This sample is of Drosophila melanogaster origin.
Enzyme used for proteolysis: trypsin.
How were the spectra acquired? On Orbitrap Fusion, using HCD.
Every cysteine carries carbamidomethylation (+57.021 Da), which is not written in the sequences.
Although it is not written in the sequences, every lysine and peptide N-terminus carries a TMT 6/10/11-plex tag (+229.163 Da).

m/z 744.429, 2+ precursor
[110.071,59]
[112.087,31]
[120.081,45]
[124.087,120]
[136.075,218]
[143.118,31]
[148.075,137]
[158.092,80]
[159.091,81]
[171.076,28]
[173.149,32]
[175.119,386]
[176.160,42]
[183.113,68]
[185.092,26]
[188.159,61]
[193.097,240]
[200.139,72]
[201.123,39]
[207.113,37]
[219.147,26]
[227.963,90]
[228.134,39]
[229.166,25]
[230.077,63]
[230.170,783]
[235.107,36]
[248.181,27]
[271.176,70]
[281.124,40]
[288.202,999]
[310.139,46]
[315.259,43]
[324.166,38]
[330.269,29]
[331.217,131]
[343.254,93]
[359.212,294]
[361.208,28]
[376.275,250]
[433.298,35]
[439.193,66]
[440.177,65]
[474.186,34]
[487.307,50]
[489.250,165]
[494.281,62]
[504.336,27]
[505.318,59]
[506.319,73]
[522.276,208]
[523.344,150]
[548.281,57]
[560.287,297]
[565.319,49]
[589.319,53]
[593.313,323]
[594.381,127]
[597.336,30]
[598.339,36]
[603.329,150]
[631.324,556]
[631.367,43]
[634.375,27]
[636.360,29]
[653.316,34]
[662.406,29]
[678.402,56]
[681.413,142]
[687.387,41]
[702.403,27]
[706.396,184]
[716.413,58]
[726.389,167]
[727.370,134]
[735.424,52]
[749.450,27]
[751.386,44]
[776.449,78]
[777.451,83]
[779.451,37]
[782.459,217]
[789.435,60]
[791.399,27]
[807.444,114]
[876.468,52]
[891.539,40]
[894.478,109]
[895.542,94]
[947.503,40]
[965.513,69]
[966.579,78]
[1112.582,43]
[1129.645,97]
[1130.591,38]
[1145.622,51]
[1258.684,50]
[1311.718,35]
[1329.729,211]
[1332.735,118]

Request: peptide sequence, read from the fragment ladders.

The neutral mass calculated from the precursor m/z 744.429 and charge 2+ is 1486.843 Da.

The y series goes from the C-terminus, and its starting value is water plus a proton (19.018):
y1 376.275: +357.257 = K(+229.16)
y2 523.344: +147.069 = F
y3 594.381: +71.037 = A
y4 681.413: +87.032 = S
y5 782.459: +101.046 = T
y6 895.542: +113.083 = L/I
y7 966.579: +71.037 = A
y8 1129.645: +163.066 = Y
Gap between the last y ion and the whole peptide (MH+): 358.21 = E with the terminal +229.16

With a proton (1.007) as the starting point, the b ladder from the N-terminus reads:
b1 359.212: +358.205 = E with the terminal +229.16
b2 522.276: +163.064 = Y
b3 593.313: +71.037 = A
b4 706.396: +113.083 = L/I
b5 807.444: +101.048 = T
b6 894.478: +87.034 = S
b7 965.513: +71.035 = A
b8 1112.582: +147.069 = F
Taking water and the last b ion from MH+ leaves 357.26 = K(+229.16)

Matched peptide: EYALTSAFK. Calculated mass: 1486.844 Da. The ladders do not distinguish L from I.

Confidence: almost certain
Identified fragments: 120.08: Imm-F | 136.08: Imm-Y | 230.17: whole tag | 331.22: a1+ | 359.21: b1+ | 376.28: y1+ | 494.28: a2+ | 506.32: y2-NH3+ | 522.28: b2+ | 523.34: y2+ | 593.31: b3+ | 594.38: y3+ | 678.40: a4+ | 681.41: y4+ | 706.40: b4+ | 735.42: parent-H2O++ | 779.45: a5+ | 782.46: y5+ | 789.44: b5-H2O+ | 807.44: b5+ | 876.47: b6-H2O+ | 894.48: b6+ | 895.54: y6+ | 947.50: b7-H2O+ | 965.51: b7+ | 966.58: y7+ | 1112.58: b8+ | 1129.65: y8+